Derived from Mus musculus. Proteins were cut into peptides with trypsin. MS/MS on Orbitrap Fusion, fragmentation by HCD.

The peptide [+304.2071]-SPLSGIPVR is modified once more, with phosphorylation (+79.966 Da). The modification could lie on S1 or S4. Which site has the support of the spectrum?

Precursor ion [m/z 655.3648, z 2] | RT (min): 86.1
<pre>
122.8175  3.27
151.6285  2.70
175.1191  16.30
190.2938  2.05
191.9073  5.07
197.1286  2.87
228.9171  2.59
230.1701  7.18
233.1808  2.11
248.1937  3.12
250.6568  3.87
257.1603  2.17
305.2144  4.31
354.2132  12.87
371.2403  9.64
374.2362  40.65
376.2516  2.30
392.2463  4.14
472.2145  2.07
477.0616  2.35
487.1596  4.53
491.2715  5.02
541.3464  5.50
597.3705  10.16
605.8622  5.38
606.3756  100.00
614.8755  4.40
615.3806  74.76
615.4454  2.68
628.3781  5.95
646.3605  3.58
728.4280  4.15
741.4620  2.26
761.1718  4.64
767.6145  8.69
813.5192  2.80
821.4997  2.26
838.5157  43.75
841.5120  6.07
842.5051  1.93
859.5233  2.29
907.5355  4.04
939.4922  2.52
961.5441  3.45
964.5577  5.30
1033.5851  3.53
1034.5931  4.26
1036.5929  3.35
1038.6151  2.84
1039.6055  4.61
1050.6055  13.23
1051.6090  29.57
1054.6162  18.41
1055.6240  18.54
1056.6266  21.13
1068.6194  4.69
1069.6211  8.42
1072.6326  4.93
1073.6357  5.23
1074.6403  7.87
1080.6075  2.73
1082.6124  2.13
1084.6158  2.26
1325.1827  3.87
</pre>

The location is S1: [+304.2071]-S[+79.9663]PLSGIPVR. y6 at 628.3781, y7 at 741.4620 and y8 at 838.5157 can be explained by S1 but not by S4.

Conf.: confident
Peak labels: 175.1191: y1 | 371.2403: y3 | 541.3464: y5 | 628.3781: y6 | 741.4620: y7 | 838.5157: y8 | 472.2145: b1 | 939.4922: b6 | 257.1603: y2-NH3 | 354.2132: y3-NH3 | 728.4280: b5-H3PO4 | 841.5120: b6-H3PO4 | 606.3756: precursor-H3PO4(2+) | 646.3605: precursor-H2O(2+) | 305.2144: cleaved tag